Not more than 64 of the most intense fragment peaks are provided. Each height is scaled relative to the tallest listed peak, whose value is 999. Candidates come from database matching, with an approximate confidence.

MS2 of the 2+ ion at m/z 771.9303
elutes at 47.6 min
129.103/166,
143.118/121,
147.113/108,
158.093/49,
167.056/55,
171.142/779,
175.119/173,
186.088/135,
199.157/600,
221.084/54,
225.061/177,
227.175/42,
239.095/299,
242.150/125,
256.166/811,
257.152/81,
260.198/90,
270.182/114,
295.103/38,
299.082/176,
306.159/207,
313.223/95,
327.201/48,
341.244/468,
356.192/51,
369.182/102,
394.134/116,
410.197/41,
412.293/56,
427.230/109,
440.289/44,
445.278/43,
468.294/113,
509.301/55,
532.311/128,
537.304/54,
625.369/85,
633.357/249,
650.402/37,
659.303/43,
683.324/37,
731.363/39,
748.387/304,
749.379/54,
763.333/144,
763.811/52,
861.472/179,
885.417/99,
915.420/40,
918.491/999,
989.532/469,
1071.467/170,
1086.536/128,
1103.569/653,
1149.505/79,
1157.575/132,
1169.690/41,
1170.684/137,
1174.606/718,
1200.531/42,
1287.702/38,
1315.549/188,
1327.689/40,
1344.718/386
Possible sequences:
- VVGLANAGLDTSNAIK | 0.99
Mods: none
Formula: C66H115N19O23
Monoisotopic mass: 1541.8413 Da
Precursor mass error: +3.1 ppm
Share of listed intensity explained: 56%
Bond coverage: 13 of 15
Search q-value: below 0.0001
Protein match: Hypothetical branched-chain amino acid ABC transporter, periplasmic amino acid-binding protein (BruAb2_0280, Q579H0)
Measured neutral mass: 1541.846 Da
Ion assignments: {"y(1)": 147.113, "y(2)": 260.198, "y(4)": 445.278, "y(5)": 532.311, "y(6)": 633.357, "y(7)": 748.387, "y(8)": 861.472, "y(9)": 918.491, "y(10)": 989.532, "y(11)": 1103.569, "y(12)": 1174.606, "y(13)": 1287.702, "y(14)": 1344.718, "b(3)": 256.166, "b(5)": 440.289, "b(7)": 625.369, "y(1)-H2O": 129.103, "y(3)-H2O": 313.223, "y(7)-NH3": 731.363, "y(11)-NH3": 1086.536, "y(12)-NH3": 1157.575, "y(14)-NH3": 1327.689, "b(6)-NH3": 537.304, "a(5)": 412.293, "AN-CO internal": 158.093, "AN internal": 186.088, "GLA internal": 242.150, "VGL internal": 270.182, "GLAN internal": 356.192}

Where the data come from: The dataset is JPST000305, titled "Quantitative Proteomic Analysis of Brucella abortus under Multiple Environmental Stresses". The analysed material came from Brucella abortus. Recorded for this sample: strain: 104-M; material: cells. Enzyme used for proteolysis: trypsin. Instrument of acquisition: Q Exactive.